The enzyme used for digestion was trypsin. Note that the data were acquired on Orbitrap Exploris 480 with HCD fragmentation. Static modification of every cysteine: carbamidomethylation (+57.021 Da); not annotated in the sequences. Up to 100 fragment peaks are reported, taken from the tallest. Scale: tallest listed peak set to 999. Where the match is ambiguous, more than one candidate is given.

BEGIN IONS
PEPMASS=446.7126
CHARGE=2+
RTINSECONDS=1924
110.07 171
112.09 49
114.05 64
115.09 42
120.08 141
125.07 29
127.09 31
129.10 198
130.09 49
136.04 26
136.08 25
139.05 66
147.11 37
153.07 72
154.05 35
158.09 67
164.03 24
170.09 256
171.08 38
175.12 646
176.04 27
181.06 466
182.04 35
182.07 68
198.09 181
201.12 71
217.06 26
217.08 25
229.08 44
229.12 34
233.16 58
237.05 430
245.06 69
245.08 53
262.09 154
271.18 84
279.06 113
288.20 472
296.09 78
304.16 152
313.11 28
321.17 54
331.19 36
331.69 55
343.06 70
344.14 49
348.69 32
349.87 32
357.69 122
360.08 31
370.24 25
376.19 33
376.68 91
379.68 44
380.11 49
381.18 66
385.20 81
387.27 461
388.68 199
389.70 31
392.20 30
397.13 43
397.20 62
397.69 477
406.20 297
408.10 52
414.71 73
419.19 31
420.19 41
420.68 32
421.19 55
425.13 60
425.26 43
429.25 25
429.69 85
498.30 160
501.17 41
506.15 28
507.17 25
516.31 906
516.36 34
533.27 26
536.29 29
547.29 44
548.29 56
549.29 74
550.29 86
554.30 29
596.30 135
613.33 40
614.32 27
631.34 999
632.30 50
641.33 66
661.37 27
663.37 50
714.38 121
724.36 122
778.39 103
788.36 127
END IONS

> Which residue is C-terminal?
Arginine, written R.

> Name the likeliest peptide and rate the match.
- NM(+15.99)DEVLR (99%)

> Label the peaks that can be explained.
112.09 is imm R-NH3; 158.09 is y1-NH3; 175.12 is y1; 198.09 is b2-CH4SO; 245.06 is b2-NH3; 262.09 is b2; 271.18 is y2-NH3; 288.20 is y2; 313.11 is b3-CH4SO; 344.14 is internal DEV; 360.08 is b3-NH3; 370.24 is y3-NH3; 381.18 is y6-NH3²⁺; 387.27 is y3; 414.71 is precursor-CH4SO²⁺; 498.30 is y4-H2O; 506.15 is b4; 516.31 is y4; 613.33 is y5-H2O; 614.32 is y5-NH3; 631.34 is y5; 714.38 is y6-CH4SO

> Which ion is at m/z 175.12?
That peak, m/z 175.12, is y1: the last residue (R), charge 1+.

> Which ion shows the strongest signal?
The peak at m/z 631.34 is y5: the last 5 residues (DEVLR), charge 1+.

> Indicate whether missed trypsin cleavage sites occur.
None.

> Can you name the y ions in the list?
y1, y2, y3, y4 and y5.